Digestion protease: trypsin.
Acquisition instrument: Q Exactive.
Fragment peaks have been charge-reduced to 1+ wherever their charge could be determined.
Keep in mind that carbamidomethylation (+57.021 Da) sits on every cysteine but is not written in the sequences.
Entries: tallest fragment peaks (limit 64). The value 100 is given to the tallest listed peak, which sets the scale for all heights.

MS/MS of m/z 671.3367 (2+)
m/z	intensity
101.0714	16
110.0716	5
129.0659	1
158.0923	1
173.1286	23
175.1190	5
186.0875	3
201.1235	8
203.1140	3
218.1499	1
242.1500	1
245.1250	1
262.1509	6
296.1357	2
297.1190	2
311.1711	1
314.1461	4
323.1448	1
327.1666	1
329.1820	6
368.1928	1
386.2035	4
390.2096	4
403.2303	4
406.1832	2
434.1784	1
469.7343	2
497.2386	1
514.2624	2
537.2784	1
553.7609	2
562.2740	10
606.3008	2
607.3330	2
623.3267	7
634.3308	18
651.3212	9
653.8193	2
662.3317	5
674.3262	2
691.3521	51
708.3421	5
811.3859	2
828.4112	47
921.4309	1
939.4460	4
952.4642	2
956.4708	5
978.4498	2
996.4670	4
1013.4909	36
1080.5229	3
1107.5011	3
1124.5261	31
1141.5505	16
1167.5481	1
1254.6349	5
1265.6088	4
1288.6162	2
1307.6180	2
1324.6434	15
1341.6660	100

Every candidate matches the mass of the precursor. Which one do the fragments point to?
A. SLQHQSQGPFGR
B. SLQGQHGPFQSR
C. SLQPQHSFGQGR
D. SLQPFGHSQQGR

Pick B, SLQGQHGPFQSR. Looking at matched b and y ions, we get 7 for A, 20 for B, 9 for C and 7 for D.

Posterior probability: 99%
Fragment annotation:
imm. Q: 101.07
imm. H: 110.07
y(1)-17: 158.09
a(2): 173.13
y(1): 175.12
internal-QG: 186.09
b(2): 201.12
internal-LQ: 242.15
y(2)-17: 245.13
y(2): 262.15
b(3)-18: 311.17
internal-QGQ: 314.15
internal-GQH: 323.14
b(3): 329.18
b(4)-18: 368.19
b(4): 386.20
y(3): 390.21
y(8)-18(2+): 469.73
b(5)-17: 497.24
b(5): 514.26
y(4): 537.28
y(10)-18(2+): 562.27
a(6): 623.33
y(5): 634.33
b(6): 651.32
prec-18(2+): 662.33
y(6)-17: 674.33
y(6): 691.35
b(7): 708.34
y(7)-17: 811.39
y(7): 828.41
y(8)-17: 939.45
b(9): 952.46
y(8): 956.47
y(9)-17: 996.47
y(9): 1013.49
b(10): 1080.52
y(10)-17: 1124.53
y(10): 1141.55
b(11): 1167.55
y(11): 1254.63
prec: 1341.67